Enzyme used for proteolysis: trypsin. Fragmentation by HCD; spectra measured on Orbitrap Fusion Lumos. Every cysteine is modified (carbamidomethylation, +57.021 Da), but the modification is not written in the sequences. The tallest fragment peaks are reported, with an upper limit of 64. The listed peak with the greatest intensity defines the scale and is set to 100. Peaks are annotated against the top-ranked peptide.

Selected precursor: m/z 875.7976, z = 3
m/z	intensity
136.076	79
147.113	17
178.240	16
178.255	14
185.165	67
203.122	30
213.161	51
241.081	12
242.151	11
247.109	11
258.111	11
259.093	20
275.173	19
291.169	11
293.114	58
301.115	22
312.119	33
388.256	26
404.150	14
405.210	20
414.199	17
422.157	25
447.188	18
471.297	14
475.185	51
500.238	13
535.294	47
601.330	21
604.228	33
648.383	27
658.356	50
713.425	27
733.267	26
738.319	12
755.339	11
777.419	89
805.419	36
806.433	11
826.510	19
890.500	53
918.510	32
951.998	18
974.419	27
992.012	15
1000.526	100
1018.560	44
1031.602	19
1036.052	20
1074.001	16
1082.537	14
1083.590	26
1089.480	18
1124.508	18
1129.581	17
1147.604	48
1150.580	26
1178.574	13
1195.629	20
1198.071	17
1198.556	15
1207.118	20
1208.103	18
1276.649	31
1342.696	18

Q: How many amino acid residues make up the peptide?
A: The peptide is 26 residues long.

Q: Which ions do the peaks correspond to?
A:
| m/z | ion |
|---|---|
| 147.11 | y1 |
| 291.17 | y3 |
| 405.21 | y4 |
| 601.33 | y6 |
| 658.36 | y7 |
| 805.42 | y8 |
| 918.51 | y9 |
| 1031.60 | y10 |
| 952.00 | y18++ |
| 1000.53 | y19++ |
| 1036.05 | y20++ |
| 1150.58 | y23++ |
| 1207.12 | y24++ |
| 213.16 | b2 |
| 992.01 | y19-NH3++ |
| 185.17 | a2 |
| 301.12 | int. GGDA |

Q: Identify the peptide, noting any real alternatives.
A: VIIGGDAPPSDDDKTLLLFGPVNSGK (almost certain)

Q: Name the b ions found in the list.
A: b2.